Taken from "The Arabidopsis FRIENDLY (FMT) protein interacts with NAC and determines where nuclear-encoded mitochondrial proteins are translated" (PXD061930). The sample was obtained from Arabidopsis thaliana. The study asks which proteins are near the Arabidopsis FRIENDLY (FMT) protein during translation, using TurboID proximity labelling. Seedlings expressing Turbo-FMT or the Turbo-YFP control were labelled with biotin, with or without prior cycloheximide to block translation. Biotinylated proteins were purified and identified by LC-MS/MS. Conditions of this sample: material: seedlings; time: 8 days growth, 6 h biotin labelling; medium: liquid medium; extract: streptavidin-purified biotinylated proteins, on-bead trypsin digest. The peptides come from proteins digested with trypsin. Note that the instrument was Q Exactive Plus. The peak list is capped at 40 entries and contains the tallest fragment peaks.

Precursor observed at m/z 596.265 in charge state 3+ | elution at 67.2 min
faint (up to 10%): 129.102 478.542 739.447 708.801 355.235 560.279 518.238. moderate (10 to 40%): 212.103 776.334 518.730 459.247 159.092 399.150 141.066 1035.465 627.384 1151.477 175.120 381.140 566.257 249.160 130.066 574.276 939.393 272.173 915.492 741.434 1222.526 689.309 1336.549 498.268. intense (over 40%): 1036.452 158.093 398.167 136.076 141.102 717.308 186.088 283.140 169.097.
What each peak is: 175.12 y1, 459.25 y3, 574.28 y4, 689.31 y5, 776.33 y6, 939.39 y7, 1036.45 y8, 518.73 y8++, 1151.48 y9, 1222.53 y10, 1336.55 y11, 717.31 y12++, 186.09 b2, 283.14 b3, 708.80 y12-NH3++, 158.09 a2, 141.10 internal-AP-CO, 169.10 internal-AP, 212.10 internal-PN, 398.17 internal-PNAD, 566.26 internal-PAPNAD, 136.08 immonium Y
Top hit: NAPAPNADPYSDN(+0.98)HFR (firm)
Mods: deamidation on N13; Calculated monoisotopic mass: 1785.7707 Da; Bond coverage: 13 of 15; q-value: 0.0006; Precursor neutral mass: 1785.773 Da; Order taken from the database: N1-A2, H14-F15